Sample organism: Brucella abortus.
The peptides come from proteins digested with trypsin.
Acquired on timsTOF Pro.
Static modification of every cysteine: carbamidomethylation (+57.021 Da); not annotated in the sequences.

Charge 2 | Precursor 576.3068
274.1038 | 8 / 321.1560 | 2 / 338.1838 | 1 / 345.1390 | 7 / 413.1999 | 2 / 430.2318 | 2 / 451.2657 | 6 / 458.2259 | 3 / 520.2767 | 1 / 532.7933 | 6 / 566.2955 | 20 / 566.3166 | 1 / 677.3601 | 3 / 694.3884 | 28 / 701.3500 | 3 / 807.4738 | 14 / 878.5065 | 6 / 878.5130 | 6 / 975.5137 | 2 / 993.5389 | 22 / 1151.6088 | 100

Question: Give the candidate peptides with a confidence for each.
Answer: SADALKDIYR
Estimated probability: 99%
Close rivals: none

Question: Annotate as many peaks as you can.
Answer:
274.1038,b_3
321.1560,y_2-NH3
338.1838,y_2
345.1390,b_4
430.2318,a_5
451.2657,y_3
458.2259,b_5
520.2767,int. KDIY
532.7933,y_9++
566.2955,y_4
677.3601,y_5-NH3
694.3884,y_5
701.3500,b_7
807.4738,y_6
878.5065,y_7
993.5389,y_8
1151.6088,p

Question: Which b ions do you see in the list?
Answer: b3, b4, b5 and b7.

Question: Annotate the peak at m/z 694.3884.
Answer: The ion observed at m/z 694.3884 is y_5. It represents the last 5 residues (KDIYR), charge 1+.

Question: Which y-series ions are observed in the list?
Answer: y2, y3, y4, y5, y6, y7, y8 and y9.